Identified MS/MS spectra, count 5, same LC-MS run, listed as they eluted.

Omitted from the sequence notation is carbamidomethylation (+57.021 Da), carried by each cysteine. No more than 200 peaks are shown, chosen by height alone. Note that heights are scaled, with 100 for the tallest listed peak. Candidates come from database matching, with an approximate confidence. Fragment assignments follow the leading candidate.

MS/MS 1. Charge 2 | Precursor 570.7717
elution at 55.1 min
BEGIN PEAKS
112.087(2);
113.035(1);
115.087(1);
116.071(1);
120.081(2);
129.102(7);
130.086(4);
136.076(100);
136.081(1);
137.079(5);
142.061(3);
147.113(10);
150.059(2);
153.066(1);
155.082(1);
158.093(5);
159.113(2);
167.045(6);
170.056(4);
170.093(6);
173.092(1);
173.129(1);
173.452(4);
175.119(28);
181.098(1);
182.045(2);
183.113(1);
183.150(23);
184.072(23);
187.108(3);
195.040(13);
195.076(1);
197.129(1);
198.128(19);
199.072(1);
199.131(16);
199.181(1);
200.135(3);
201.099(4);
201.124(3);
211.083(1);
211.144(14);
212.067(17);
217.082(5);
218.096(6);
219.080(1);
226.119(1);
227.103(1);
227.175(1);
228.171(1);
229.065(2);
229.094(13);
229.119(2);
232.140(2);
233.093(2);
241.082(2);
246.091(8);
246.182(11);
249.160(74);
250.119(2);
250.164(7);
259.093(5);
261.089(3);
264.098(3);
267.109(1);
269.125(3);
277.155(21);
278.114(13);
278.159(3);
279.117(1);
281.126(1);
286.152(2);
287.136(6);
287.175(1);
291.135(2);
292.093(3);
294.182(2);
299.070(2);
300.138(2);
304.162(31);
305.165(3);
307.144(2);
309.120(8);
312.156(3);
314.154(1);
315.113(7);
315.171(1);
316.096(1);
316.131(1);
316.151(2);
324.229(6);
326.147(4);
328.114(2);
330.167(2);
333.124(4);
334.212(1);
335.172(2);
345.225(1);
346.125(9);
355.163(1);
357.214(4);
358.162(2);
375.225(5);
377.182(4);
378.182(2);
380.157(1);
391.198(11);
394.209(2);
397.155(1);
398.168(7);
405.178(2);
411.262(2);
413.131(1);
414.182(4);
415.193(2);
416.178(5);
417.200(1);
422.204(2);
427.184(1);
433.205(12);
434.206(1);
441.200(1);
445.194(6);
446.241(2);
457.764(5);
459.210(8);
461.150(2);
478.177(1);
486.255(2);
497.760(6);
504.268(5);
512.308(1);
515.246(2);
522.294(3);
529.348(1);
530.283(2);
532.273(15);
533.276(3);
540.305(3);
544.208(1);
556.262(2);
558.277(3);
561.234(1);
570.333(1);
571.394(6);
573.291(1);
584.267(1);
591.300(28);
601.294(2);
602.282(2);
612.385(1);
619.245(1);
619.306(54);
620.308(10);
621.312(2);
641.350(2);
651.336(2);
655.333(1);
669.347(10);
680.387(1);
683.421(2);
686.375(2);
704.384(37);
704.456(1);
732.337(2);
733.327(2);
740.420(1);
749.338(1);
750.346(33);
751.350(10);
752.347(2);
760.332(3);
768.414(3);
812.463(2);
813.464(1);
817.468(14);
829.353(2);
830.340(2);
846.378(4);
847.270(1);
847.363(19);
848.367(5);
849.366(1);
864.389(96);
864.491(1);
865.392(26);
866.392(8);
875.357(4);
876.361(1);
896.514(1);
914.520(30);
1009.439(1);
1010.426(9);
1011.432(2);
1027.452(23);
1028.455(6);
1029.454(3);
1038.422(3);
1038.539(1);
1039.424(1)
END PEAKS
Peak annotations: 112.09 immonium R-NH3 | 136.08 immonium Y | 137.08 immonium Y 13C | 158.09 y1-NH3 | 159.11 internal SV-CO | 175.12 y1 | 187.11 internal SV | 201.12 internal VE-CO | 218.10 internal NM-CO | 219.08 internal MS | 229.12 internal VE | 241.08 internal EE-H2O | 246.09 internal NM | 249.16 a2 | 250.12 internal YN-CO | 250.16 a2 13C | 259.09 internal EE | 277.16 b2 | 278.11 internal YN | 278.16 b2 13C | 279.12 internal YN 13C | 286.15 y2-H2O | 287.14 y2-NH3 | 304.16 y2 | 305.17 y2 13C | 315.11 internal NMS-H2O | 316.15 internal SVE | 333.12 internal NMS | 358.16 internal VEE | 391.20 b3 | 415.19 y3-H2O | 416.18 y3-NH3 | 433.21 y3 | 434.21 y3 13C | 445.19 internal SVEE | 515.25 y4-NH3 | 532.27 y4 | 533.28 y4 13C | 601.29 y5-H2O | 602.28 y5-NH3 | 619.31 y5 | 620.31 y5 13C | 621.31 y5 13C2 | 732.34 y6-H2O | 733.33 y6-NH3 | 750.35 y6 | 751.35 y6 13C | 752.35 y6 13C2 | 846.38 y7-H2O | 847.36 y7-NH3 | 848.37 y7-NH3 13C | 849.37 y7-NH3 13C2 | 864.39 y7 | 865.39 y7 13C | 866.39 y7 13C2 | 1009.44 y8-H2O | 1010.43 y8-NH3 | 1011.43 y8-NH3 13C | 1027.45 y8 | 1028.46 y8 13C | 1029.45 y8 13C2
Putative IDs:
1. LYNMSVEER (confidence 0.99)
PTMs: none
Precursor error: +0.6 ppm
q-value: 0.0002
Protein match: Glycosyltransferase, group 1 family protein (HMPREF0397_1952, D5RFG7)
Protein's organism: Fusobacterium nucleatum
Stretches of unproven order: none

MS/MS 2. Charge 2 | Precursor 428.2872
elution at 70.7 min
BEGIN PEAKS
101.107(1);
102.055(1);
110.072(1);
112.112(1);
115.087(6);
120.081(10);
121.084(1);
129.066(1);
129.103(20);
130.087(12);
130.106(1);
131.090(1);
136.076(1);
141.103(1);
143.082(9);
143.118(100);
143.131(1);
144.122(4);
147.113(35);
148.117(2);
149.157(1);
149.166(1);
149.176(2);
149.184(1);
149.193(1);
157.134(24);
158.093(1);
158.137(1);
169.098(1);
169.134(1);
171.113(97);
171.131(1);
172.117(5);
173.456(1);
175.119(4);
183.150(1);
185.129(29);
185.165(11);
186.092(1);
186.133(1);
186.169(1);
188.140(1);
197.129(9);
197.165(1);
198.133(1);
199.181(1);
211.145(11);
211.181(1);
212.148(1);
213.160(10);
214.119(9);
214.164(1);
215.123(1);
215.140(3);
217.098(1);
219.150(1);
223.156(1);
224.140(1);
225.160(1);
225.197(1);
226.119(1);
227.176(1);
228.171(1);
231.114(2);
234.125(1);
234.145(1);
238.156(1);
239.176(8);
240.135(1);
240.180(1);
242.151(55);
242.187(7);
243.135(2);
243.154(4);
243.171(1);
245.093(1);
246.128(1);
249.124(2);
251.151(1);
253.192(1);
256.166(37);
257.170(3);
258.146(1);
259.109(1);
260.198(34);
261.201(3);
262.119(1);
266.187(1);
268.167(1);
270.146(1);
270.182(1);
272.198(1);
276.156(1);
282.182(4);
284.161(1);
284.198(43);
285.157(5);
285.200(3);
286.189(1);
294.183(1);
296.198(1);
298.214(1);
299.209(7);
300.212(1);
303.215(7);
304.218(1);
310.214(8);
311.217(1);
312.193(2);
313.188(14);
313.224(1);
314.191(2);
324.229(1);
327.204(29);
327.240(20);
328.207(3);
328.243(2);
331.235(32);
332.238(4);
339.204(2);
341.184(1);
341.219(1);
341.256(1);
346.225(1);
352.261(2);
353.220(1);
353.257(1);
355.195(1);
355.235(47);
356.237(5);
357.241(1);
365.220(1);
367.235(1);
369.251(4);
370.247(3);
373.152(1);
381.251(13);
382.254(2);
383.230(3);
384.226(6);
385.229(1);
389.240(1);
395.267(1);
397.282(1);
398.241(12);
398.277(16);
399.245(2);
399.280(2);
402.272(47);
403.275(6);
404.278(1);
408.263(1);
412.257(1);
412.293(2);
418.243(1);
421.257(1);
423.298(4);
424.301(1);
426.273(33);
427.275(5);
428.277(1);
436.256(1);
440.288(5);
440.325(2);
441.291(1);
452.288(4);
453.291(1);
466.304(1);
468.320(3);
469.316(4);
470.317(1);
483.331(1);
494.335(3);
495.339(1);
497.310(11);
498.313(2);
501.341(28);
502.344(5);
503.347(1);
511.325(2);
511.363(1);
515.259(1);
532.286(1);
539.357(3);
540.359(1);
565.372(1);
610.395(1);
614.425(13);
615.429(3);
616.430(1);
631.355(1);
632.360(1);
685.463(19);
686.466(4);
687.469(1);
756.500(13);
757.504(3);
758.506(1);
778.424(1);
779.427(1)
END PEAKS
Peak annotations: 101.11 immonium K | 115.09 internal AA-CO | 129.10 y1-H2O | 130.09 y1-NH3 | 130.11 y1-H2O 13C | 131.09 y1-NH3 13C | 143.08 internal AA | 143.12 a2 | 144.12 a2 13C | 147.11 y1 | 148.12 y1 13C | 157.13 internal AL-CO | 158.14 internal AL-CO 13C | 171.11 b2 | 172.12 b2 13C | 185.13 internal AL | 185.17 internal LV-CO | 186.13 internal AL 13C | 186.17 internal LV-CO 13C | 213.16 internal LV | 214.16 internal LV 13C | 224.14 b3-H2O | 242.15 b3 | 242.19 y2-H2O | 243.15 b3 13C | 243.17 y2-NH3 | 256.17 internal AAL | 257.17 internal AAL 13C | 260.20 y2 | 261.20 y2 13C | 284.20 internal ALV | 285.20 internal ALV 13C | 313.22 y3-H2O | 327.24 a4 | 328.24 a4 13C | 331.24 y3 | 332.24 y3 13C | 355.24 b4 | 356.24 b4 13C | 357.24 b4 13C2 | 402.27 y4 | 403.28 y4 13C | 404.28 y4 13C2 | 501.34 y5 | 502.34 y5 13C | 503.35 y5 13C2 | 614.43 y6 | 615.43 y6 13C | 616.43 y6 13C2 | 685.46 y7 | 686.47 y7 13C | 687.47 y7 13C2 | 756.50 y8 | 757.50 y8 13C | 758.51 y8 13C2
Putative IDs:
1. VAALVAALK (confidence 0.99)
PTMs: none
Precursor error: +1.1 ppm
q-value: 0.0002
Protein match: Rubredoxin (bcd, D5RDA0)
Protein's organism: Fusobacterium nucleatum
Stretches of unproven order: none

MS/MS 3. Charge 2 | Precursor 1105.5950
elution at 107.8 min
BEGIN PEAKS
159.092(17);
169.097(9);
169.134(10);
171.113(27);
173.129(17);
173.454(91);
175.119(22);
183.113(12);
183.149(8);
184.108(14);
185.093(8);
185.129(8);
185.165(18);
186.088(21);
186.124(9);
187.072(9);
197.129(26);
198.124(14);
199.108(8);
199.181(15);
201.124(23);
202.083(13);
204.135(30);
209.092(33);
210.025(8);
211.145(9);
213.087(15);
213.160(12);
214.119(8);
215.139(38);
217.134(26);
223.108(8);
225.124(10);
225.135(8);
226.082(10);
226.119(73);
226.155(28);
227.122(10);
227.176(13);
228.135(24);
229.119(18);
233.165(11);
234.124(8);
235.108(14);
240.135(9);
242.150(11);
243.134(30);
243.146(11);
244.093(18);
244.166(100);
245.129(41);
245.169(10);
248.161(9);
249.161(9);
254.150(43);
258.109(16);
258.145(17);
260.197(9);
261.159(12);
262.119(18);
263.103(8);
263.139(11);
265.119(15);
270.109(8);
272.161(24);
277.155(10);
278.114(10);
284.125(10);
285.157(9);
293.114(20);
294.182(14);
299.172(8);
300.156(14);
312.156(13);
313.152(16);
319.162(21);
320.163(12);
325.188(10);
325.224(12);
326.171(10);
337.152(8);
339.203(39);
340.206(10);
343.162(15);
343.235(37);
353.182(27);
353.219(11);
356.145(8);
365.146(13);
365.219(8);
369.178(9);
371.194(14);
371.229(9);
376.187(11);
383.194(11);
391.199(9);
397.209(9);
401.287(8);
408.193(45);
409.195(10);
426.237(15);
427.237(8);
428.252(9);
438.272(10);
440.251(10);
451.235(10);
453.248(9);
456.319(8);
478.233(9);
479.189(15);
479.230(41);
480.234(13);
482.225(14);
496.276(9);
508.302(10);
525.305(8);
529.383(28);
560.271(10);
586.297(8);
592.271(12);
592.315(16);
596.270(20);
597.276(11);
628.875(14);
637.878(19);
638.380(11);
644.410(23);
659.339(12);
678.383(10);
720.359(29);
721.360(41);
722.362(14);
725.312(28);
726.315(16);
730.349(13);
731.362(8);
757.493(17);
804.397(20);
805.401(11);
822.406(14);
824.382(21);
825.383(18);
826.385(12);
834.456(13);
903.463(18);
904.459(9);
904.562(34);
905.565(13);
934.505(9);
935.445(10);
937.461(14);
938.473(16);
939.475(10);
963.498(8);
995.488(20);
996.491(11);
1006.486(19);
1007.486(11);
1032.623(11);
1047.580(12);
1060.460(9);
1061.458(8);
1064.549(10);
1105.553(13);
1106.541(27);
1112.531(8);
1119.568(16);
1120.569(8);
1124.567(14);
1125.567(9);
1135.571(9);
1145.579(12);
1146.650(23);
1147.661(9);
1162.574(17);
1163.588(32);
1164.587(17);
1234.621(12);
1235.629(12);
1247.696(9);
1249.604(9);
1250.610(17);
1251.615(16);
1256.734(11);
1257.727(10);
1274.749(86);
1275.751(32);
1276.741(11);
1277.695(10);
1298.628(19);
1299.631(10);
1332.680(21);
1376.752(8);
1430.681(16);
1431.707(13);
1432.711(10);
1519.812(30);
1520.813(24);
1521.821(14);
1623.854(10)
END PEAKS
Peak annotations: 225.14 b2-H2O | 226.12 b2-NH3 | 226.16 y2-H2O | 227.12 b2-NH3 13C | 243.15 b2 | 244.17 y2 | 245.17 y2 13C | 325.22 y3-H2O | 343.24 y3 | 456.32 y4 | 721.36 b6 | 722.36 b6 13C | 834.46 b7 | 934.51 y8 | 963.50 b8 | 1047.58 y9 | 1064.55 b9 | 1145.58 b10-H2O | 1146.65 y10 | 1147.66 y10 13C | 1163.59 b10 | 1164.59 b10 13C | 1247.70 y11 | 1376.75 y12
Putative IDs:
1. NKPFYALETVINSNYIVPK (confidence 0.90)
PTMs: none
Precursor error: -1.3 ppm
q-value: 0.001
Protein match: Uncharacterized protein (HMPREF0397_0777, D5RC42)
Protein's organism: Fusobacterium nucleatum
Stretches of unproven order: N1-K2, P3-A6, N12-Y15, P18-K19

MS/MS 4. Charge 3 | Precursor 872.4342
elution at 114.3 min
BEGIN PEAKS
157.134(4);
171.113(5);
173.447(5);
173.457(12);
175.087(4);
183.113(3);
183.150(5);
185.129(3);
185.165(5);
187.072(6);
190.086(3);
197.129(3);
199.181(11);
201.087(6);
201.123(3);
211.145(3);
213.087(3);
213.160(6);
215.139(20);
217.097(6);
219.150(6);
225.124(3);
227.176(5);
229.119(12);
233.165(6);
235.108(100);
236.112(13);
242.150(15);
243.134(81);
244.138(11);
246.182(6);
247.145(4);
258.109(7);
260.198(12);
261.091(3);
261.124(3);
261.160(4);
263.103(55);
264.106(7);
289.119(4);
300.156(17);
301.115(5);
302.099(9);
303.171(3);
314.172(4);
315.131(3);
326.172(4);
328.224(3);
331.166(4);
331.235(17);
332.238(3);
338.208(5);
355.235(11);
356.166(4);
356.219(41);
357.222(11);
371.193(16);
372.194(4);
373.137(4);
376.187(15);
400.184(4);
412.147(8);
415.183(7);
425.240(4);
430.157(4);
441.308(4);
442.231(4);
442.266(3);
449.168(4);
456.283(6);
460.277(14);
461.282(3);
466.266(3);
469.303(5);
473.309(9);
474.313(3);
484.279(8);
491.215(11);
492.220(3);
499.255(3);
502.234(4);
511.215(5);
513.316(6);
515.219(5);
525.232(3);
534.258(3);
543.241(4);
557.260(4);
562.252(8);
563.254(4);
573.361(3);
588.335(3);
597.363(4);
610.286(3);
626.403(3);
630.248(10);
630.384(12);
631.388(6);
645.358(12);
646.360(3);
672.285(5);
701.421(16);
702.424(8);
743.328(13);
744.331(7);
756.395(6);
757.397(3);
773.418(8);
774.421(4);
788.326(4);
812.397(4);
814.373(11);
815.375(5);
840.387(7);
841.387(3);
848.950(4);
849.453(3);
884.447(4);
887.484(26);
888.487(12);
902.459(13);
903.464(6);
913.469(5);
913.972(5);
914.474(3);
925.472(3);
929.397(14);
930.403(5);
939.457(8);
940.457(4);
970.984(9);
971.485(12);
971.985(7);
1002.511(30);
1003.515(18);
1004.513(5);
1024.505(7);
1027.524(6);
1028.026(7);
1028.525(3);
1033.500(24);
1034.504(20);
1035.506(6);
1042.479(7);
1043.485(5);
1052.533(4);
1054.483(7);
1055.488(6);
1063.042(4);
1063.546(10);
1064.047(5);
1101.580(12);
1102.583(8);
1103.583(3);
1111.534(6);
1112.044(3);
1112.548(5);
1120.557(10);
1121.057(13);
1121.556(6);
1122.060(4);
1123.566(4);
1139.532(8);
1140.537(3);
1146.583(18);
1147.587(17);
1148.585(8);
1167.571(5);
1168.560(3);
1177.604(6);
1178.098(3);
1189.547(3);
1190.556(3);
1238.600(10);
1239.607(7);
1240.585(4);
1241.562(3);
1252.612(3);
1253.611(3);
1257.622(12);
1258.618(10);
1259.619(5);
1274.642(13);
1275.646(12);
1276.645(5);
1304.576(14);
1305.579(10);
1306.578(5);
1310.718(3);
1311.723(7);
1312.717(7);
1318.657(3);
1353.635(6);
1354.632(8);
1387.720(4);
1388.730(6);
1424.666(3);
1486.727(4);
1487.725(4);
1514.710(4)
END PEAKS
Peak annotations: 235.11 a2 | 236.11 a2 13C | 242.15 internal AGL | 258.11 internal GEA | 260.20 y2 | 263.10 b2 | 264.11 b2 13C | 300.16 internal LDA | 302.10 internal DGE | 314.17 internal LEA | 315.13 internal GEAG | 326.17 internal DPL | 331.24 y3 | 332.24 y3 13C | 371.19 internal EAGL | 372.19 internal EAGL 13C | 373.14 internal DGEA | 376.19 b3 | 415.18 internal DALD | 425.24 internal DPLV | 442.27 y4-H2O | 460.28 y4 | 461.28 y4 13C | 491.22 b4 | 492.22 b4 13C | 515.22 internal DENR | 534.26 a5 | 562.25 b5 | 563.25 b5 13C | 573.36 y5 | 630.38 y6 | 631.39 y6 13C | 701.42 y7 | 702.42 y7 13C | 848.95 y16^2 | 849.45 y16^2 13C | 887.48 y9 | 888.49 y9 13C | 913.47 y17^2 | 913.97 y17^2 13C | 914.47 y17^2 13C2 | 970.98 y18^2 | 971.49 y18^2 13C | 971.99 y18^2 13C2 | 1002.51 y10 | 1003.52 y10 13C | 1004.51 y10 13C2 | 1027.52 y19^2 | 1028.03 y19^2 13C | 1028.53 y19^2 13C2 | 1063.04 y20^2 | 1063.55 y20^2 13C | 1064.05 y20^2 13C2 | 1101.58 y11 | 1102.58 y11 13C | 1103.58 y11 13C2 | 1120.56 y21^2 | 1121.06 y21^2 13C | 1121.56 y21^2 13C2 | 1122.06 y21^2 13C3 | 1189.55 b10 | 1190.56 b10 13C | 1304.58 b11 | 1305.58 b11 13C | 1306.58 b11 13C2 | 1311.72 y13 | 1312.72 y13 13C | 1486.73 a13 | 1487.73 a13 13C | 1514.71 b13
Putative IDs:
1. DFLDALDENRDPLVDGEAGLEAIK (confidence 0.99)
PTMs: none
Precursor error: +1.7 ppm
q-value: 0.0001
Protein match: Oxidoreductase, NAD-binding domain protein (wlbA, D5RFG6)
Protein's organism: Fusobacterium nucleatum
Stretches of unproven order: D1-F2, N9-R10, P12-L13, G16-E17, I23-K24

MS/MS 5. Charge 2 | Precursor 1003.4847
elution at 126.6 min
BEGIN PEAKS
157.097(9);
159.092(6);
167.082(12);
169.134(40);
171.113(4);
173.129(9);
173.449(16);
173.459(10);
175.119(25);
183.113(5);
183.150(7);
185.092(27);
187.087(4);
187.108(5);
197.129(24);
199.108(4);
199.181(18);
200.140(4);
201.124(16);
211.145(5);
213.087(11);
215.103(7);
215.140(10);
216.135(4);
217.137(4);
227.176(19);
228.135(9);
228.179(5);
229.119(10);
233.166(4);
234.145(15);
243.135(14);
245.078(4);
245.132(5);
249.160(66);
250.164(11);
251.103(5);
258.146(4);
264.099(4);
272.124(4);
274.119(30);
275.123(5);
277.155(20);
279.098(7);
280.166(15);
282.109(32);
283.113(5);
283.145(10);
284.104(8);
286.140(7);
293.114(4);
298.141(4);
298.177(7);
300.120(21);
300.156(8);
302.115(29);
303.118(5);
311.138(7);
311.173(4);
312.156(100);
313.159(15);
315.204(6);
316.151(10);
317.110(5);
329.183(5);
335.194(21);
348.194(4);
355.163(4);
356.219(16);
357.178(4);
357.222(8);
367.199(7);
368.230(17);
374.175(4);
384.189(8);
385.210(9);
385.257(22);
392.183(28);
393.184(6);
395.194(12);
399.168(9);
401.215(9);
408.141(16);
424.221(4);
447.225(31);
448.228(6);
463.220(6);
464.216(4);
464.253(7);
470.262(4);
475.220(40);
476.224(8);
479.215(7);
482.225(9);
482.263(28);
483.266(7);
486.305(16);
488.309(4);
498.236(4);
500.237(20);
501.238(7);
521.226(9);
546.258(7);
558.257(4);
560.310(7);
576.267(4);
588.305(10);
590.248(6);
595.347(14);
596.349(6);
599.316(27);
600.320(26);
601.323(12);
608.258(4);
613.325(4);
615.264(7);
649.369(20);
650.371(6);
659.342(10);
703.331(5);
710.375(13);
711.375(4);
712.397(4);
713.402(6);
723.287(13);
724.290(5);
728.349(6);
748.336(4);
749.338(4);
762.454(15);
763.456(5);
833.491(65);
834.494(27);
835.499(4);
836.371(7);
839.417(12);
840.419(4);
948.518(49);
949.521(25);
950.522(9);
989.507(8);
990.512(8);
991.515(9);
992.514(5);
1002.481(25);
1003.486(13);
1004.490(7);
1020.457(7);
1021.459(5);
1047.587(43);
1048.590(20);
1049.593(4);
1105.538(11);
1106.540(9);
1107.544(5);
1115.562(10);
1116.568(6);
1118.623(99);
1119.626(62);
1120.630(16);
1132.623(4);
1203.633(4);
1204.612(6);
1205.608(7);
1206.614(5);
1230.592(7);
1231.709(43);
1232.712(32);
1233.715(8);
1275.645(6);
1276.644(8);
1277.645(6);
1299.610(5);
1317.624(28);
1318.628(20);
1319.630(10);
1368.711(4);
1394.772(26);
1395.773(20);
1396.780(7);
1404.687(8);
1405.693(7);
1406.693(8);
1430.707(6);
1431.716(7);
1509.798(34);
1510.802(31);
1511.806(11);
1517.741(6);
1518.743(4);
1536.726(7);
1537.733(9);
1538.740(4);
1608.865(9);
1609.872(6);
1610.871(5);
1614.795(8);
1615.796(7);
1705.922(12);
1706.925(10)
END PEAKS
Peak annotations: 216.14 y2-H2O | 234.15 y2 | 249.16 a2 | 250.16 a2 13C | 277.16 b2 | 335.19 y3 | 374.18 b3-H2O | 392.18 b3 | 393.18 b3 13C | 464.25 y4-H2O | 482.26 y4 | 483.27 y4 13C | 558.26 b5-H2O | 576.27 b5 | 595.35 y5 | 596.35 y5 13C | 710.38 y6 | 711.38 y6 13C | 839.42 y7 | 840.42 y7 13C | 1003.49 p^2 | 1115.56 y9 | 1116.57 y9 13C | 1230.59 y10 | 1299.61 y11-H2O | 1317.62 y11 | 1318.63 y11 13C | 1319.63 y11 13C2 | 1430.71 y12 | 1431.72 y12 13C | 1517.74 y13 | 1518.74 y13 13C | 1614.80 y14 | 1615.80 y14 13C
Putative IDs:
1. YIDPSISDIYEDIFTSK (confidence 0.99)
PTMs: none
Precursor error: -1.0 ppm
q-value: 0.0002
Protein match: Rad50/SbcC-type AAA domain-containing protein (HMPREF0397_1221, D5RDD6)
Protein's organism: Fusobacterium nucleatum
Stretches of unproven order: Y1-I2, I9-Y10, S16-K17
Apparently also in the isolation window: ILELMEAVDNYIPTPER, charge 2, m/z 1002.01; its peaks: 175.12 y1 | 227.18 b2 | 356.22 b3 | 401.22 y3 | 599.32 y5 | 712.40 y6 | 989.51 y8

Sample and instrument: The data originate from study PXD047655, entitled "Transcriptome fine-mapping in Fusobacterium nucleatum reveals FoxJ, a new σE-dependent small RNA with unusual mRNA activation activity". The sample derives from Fusobacterium nucleatum subsp. nucleatum ATCC 23726. The sample: strain: ATCC 23726; material: cells; genome: NZ_CP028109.1. Digested with trypsin. MS/MS on Orbitrap Fusion, fragmentation by HCD.